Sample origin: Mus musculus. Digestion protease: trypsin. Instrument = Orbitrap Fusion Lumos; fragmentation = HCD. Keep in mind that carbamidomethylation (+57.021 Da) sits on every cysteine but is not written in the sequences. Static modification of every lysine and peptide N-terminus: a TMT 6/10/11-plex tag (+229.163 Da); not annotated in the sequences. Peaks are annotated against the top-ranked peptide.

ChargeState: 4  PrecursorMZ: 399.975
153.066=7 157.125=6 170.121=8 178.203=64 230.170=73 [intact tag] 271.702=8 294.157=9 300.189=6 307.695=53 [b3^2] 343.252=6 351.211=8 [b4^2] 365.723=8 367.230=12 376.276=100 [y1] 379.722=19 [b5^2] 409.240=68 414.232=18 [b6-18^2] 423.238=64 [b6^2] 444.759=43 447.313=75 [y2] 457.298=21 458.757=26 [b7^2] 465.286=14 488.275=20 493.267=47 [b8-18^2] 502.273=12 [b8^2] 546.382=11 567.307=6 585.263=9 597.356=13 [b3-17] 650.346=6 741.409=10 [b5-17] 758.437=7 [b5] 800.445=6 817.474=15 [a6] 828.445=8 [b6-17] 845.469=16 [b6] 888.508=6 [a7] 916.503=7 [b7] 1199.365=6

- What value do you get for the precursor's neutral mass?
  1595.871 Da, where the mass equals 4 times (m/z − 1.00728).

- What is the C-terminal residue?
  That is lysine (K).

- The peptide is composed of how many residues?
  Peptide length = 11 residues.

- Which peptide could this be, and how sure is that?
    RLDSGSASM[Oxidation]AK	very high

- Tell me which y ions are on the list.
  y1 and y2.